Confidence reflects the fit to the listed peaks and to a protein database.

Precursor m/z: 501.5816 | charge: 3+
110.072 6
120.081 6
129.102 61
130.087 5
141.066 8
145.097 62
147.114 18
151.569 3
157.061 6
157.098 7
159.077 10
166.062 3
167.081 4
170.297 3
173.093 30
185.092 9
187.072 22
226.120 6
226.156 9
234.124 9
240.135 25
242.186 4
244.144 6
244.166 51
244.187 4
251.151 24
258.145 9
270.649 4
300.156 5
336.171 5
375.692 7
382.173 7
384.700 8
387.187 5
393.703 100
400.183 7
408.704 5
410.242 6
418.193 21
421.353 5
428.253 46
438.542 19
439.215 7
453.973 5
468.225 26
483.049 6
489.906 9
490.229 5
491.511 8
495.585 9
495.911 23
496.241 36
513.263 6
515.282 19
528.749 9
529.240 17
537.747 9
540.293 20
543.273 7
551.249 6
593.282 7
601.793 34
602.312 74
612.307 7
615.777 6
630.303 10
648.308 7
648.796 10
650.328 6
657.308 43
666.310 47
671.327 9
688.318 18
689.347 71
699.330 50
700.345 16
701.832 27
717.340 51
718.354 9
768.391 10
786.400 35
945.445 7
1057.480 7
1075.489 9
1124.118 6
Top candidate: GEIKDSSPSSSPSPK
Chance of being right: 99%
Monoisotopic mass: 1501.7260 Da | Precursor mass error: -2.0 ppm | Cleavages seen: 12 of 14 | Source protein: Rab11 family-interacting protein 1 (RAB11FIP1, Q6WKZ4) | Taxon: Homo sapiens
Matched peaks:
ion	m/z
y8^2	393.703
y6	602.312
y7	689.347
y1-H2O	129.102
y2	244.166
b7	717.340
b7-H2O	699.330
b4	428.253
precursor-NH3^3+i	496.241
y8	786.400
precursor-NH3^3	495.911
b2	187.072
int(KDSS)	418.193
y5	515.282
y1	147.114
b11-H2O^2	529.240
a2	159.077
y8-H2O	768.391
b6	630.303
int(SP)	185.092
b11	1075.489
y5^2	258.145
y7-H2O	671.327
y2-H2O	226.156
precursor-H2O^3	495.585
y8-H2O^2	384.700
b5	543.273
b11-H2O	1057.480
y3-H2O^2	157.098
b4-H2O	410.242
y13-NH3^2	650.328
y1-NH3	130.087
b3	300.156
y7-H2O^2	336.171
int(SP-H2O)	167.081
int(IK)	242.186

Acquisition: Species of origin: Homo sapiens. Enzyme: trypsin. Fragmentation | HCD.